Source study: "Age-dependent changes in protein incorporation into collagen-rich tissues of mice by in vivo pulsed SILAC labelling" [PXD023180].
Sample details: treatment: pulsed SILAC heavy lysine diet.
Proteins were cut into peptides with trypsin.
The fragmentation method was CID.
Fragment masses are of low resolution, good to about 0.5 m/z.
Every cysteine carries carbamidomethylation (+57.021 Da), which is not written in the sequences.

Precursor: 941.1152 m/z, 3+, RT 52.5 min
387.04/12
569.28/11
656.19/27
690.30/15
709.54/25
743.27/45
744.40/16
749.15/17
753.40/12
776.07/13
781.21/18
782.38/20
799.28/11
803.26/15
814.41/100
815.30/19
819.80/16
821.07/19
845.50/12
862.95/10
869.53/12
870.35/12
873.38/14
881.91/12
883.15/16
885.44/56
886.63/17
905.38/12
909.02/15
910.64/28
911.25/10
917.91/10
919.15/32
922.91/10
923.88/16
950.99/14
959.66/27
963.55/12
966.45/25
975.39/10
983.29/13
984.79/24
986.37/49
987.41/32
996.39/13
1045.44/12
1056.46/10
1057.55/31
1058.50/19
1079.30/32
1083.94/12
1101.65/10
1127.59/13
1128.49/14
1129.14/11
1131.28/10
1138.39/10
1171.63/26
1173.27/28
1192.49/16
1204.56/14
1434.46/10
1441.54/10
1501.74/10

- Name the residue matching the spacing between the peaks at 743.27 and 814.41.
  A difference of 71.14 is observed; it matches alanine (A), residue mass 71.04.

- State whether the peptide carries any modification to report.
  Yes. Modification entry: a heavy SILAC label on K2, oxidation on M14 and a heavy SILAC label on K25.

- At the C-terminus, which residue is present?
  That is lysine (K).

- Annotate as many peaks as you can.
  [(569.28, "y5"), (656.19, "y6 +S"), (743.27, "y7 +S"), (814.41, "y8 +A"), (885.44, "y9 +A"), (986.37, "y10 +T"), (1057.55, "y11 +A"), (1204.56, "y12 +M(ox)"), (799.28, "b6"), (983.29, "b8 +AL"), (883.15, "b14²⁺"), (1083.94, "b19²⁺"), (782.38, "b6-NH3"), (966.45, "b8-NH3"), (744.40, "y7 iso1"), (815.30, "y8 iso1"), (886.63, "y9 iso1"), (987.41, "y10 iso1"), (1058.50, "y11 iso1")]

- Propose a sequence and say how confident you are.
  EK(+6)LCYVALDFENEM(ox)ATAASSSSLEK(+6), probability 99%

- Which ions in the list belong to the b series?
  b6, b8, b14 and b19.

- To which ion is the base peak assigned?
  That's y8 at m/z 814.41, in other words the last 8 residues (ASSSSLEK), charge 1+.